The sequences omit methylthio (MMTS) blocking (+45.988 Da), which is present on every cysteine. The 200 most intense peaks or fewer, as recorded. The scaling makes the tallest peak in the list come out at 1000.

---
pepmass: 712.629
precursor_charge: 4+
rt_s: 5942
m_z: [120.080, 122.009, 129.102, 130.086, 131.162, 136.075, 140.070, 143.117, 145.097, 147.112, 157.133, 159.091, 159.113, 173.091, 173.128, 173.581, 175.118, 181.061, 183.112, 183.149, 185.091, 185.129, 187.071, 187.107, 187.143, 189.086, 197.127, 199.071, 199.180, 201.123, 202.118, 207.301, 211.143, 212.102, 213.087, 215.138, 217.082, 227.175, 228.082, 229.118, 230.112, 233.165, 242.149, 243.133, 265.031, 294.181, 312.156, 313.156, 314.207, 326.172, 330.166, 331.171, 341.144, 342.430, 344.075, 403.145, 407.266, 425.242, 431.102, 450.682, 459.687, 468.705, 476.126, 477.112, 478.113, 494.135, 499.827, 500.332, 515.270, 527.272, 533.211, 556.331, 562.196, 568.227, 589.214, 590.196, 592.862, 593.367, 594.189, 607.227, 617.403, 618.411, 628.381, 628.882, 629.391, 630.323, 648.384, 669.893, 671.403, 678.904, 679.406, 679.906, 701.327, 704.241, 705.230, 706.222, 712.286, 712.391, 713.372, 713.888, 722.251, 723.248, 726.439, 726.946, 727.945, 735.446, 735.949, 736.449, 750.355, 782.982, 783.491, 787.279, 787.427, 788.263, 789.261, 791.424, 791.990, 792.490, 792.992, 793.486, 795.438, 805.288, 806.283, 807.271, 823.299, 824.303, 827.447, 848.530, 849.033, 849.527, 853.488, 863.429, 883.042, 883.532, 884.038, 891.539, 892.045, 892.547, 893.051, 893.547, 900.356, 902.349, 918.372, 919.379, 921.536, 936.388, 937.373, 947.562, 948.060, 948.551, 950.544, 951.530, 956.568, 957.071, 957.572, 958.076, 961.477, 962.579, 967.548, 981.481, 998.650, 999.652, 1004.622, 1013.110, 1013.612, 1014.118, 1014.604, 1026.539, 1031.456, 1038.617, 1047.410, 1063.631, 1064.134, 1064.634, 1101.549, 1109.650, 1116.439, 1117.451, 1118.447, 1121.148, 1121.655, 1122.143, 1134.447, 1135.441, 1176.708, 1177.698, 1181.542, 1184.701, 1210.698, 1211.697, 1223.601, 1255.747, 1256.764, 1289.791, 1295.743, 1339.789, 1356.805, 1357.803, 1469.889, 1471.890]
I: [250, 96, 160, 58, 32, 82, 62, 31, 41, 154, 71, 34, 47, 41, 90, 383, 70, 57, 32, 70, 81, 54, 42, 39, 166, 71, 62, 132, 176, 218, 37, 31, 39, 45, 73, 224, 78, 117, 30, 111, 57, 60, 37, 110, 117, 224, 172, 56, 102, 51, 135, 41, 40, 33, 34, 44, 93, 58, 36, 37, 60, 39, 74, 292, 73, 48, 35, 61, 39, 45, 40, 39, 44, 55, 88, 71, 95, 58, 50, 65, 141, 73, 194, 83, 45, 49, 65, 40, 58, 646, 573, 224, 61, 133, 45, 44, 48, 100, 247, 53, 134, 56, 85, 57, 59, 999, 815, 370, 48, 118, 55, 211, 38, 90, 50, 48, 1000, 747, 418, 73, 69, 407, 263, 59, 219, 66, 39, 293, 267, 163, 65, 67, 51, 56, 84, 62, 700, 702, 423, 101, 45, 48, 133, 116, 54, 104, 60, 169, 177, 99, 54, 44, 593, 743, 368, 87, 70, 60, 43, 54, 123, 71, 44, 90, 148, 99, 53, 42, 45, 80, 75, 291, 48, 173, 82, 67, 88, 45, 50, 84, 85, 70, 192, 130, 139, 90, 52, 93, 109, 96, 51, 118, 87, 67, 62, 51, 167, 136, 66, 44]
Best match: QTCDLDTLESLLLTAADRPKPLLFK (0.99)
Elemental formula: C126H211N31O39S2
Calculated mass: 2846.4922 Da
Matched intensity: 74%
Backbone bonds with an ion: 18 of 24
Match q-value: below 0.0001
From protein: UDP-glucose:glycoprotein glucosyltransferase 1 (Uggt1, Q6P5E4)
Position in protein: 157-181
Taxon: Mus musculus
Peaks accounted for: 120.080: Imm-F | 129.102: y1-H2O | 130.086: y1-NH3 | 145.097: internal TA-CO | 147.112: y1 | 173.091: internal TA | 173.128: internal SL-CO | 183.112: internal SL-H2O | 183.149: internal PL-CO | 187.071: internal AD | 187.143: internal TL-CO | 189.086: internal DT-CO | 197.127: internal TL-H2O | 199.071: internal DT-H2O | 199.180: internal LL-CO | 201.123: internal SL | 202.118: a2 | 211.143: internal PL | 212.102: b2-H2O | 213.087: b2-NH3 | 215.138: internal TL | 217.082: internal DT | 227.175: internal LL | 229.118: internal DL | 230.112: b2 | 243.133: internal LE | 265.031: internal CD | 294.181: y2 | 312.156: internal LDT-H2O | 314.207: internal SLL | 330.166: internal LDT | 331.171: internal LDT 13C | 407.266: y3 | 476.126: b4-H2O | 477.112: b4-NH3 | 478.113: b4-NH3 13C | 494.135: b4 | 499.827: y8^2+ | 589.214: b5-H2O | 590.196: b5-NH3 | 592.862: y10^2+ | 593.367: y10^2+ 13C | 607.227: b5 | 617.403: y5 | 618.411: y5 13C | 628.381: y11^2+ | 628.882: y11^2+ 13C | 669.893: y12-H2O^2+ | 678.904: y12^2+ | 679.406: y12^2+ 13C | 679.906: y12^2+ 13C2 | 704.241: b6-H2O | 705.230: b6-NH3 | 722.251: b6 | 723.248: b6 13C | 726.439: y13-H2O^2+ | 726.946: y13-H2O^2+ 13C | 735.446: y13^2+ | 735.949: y13^2+ 13C | 736.449: y13^2+ 13C2 | 782.982: y14-H2O^2+ | 783.491: y14-H2O^2+ 13C | 791.990: y14^2+ | 792.490: y14^2+ 13C | 792.992: y14^2+ 13C2 | 805.288: b7-H2O | 823.299: b7 | 824.303: b7 13C | 848.530: y15^2+ | 849.033: y15^2+ 13C | 883.042: y16-H2O^2+ | 883.532: y16-NH3^2+ | 884.038: y16-NH3^2+ 13C | 892.045: y16^2+ | 892.547: y16^2+ 13C | 893.051: y16^2+ 13C2 | 893.547: y16^2+ 13C3 | 918.372: b8-H2O | 919.379: b8-H2O 13C | 936.388: b8 | 947.562: y17-H2O^2+ | 948.060: y17-H2O^2+ 13C | 956.568: y17^2+ | 957.071: y17^2+ 13C | 957.572: y17^2+ 13C2 | 958.076: y17^2+ 13C3 | 998.650: y8 | 999.652: y8 13C | 1013.110: y18^2+ | 1013.612: y18^2+ 13C | 1014.118: y18^2+ 13C2 | 1047.410: b9-H2O | 1063.631: y19^2+ | 1064.134: y19^2+ 13C | 1121.148: y20^2+ | 1121.655: y20^2+ 13C | 1134.447: b10-H2O | 1135.441: b10-H2O 13C | 1255.747: y11 | 1356.805: y12 | 1357.803: y12 13C | 1469.889: y13

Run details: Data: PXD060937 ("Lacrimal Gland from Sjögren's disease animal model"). The biological source of the sample is Mus musculus. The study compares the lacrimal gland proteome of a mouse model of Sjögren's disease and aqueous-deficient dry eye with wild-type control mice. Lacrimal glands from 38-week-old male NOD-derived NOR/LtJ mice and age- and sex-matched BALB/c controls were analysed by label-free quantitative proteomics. Recorded for this sample: material: lacrimal gland; strain: BALB/c; health: healthy control; time: 38 weeks of age; extract: urea lysate, S-Trap tryptic digest. Proteins were digested with trypsin. Tandem mass spectra were obtained on Orbitrap Fusion ETD by means of HCD fragmentation.